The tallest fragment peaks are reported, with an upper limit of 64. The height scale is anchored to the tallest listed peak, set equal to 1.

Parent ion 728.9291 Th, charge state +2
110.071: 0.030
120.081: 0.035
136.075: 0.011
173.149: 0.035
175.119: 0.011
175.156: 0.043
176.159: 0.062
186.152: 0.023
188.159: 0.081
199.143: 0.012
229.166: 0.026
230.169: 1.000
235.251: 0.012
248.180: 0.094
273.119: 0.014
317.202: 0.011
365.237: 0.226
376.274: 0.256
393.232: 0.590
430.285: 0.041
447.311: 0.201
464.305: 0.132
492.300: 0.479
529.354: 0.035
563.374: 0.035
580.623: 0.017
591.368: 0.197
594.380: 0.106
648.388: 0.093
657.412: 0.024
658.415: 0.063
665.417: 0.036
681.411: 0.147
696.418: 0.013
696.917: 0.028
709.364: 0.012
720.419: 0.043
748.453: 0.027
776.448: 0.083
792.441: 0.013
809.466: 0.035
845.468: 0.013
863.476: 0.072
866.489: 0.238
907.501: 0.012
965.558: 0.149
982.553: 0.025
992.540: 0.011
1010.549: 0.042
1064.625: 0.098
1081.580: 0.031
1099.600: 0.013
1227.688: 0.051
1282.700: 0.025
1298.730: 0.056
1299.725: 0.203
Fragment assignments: y1 (376.27); y2 (447.31); y3 (594.38); y4 (681.41); y5 (809.47); y6 (866.49); y7 (965.56); y8 (1064.63); b1 (393.23); b2 (492.30); b3 (591.37); b4 (648.39); b5 (776.45); b6 (863.48); b7 (1010.55); b8 (1081.58); y2-NH3 (430.29); y5-NH3 (792.44); b6-H2O (845.47); b7-H2O (992.54); a1 (365.24); a2 (464.31); a3 (563.37); a5 (748.45); a7 (982.55); p-NH3 2+ (720.42); VV internal (199.14); GQS internal (273.12); F immonium (120.08); Y immonium (136.08); tag ion (230.17)
Proposed sequence: [TMT6plex]-YVVGQSFAK[TMT6plex], 0.99
Chemical formula: C63[13C]8H111N13[15N]2O17; Monoisotopic mass: 1455.8491 Da; Matched intensity: 81%; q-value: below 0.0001; Protein match: ATP-dependent clpX-like chaperone, mitochondrial (Clpx, Q9JHS4); Species: Mus musculus

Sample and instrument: Sample: Mus musculus. Enzyme: trypsin. Fragmentation by HCD; spectra measured on Q Exactive Plus.